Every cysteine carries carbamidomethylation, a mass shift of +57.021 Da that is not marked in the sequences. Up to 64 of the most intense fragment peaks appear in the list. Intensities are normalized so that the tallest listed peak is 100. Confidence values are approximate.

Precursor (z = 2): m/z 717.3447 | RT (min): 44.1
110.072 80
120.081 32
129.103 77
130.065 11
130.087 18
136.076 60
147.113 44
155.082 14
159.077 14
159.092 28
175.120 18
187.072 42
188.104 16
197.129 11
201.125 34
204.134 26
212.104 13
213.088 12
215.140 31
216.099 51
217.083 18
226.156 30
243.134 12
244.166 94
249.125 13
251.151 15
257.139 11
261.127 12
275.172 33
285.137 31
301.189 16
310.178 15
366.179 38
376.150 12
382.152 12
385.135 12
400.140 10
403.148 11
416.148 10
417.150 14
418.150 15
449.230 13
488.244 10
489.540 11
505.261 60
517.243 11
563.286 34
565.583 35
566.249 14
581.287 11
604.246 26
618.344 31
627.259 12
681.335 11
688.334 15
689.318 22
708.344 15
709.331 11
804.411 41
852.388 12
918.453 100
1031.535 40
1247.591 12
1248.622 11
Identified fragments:
m/z 129.10: y1-H2O
m/z 130.09: y1-NH3
m/z 147.11: y1
m/z 159.08: a2
m/z 187.07: b2
m/z 204.13: y2
m/z 275.17: y3
m/z 385.14: b4-H2O
m/z 403.15: b4
m/z 505.26: y5
m/z 618.34: y6
m/z 708.34: precursor-H2O++
m/z 804.41: y8
m/z 918.45: y9
m/z 1031.54: y10
Candidate sequences:
  GETDLNDAITEAGK (confident)
Modified residues: none; Molecular formula: C58H96N16O26; Explained intensity: 35%; Protein match: Sorting nexin-9 (SNX9, Q9Y5X1); Position in protein: 456-469; Organism: Homo sapiens

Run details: The biological source of the sample is Homo sapiens. Fragmentation mode: HCD.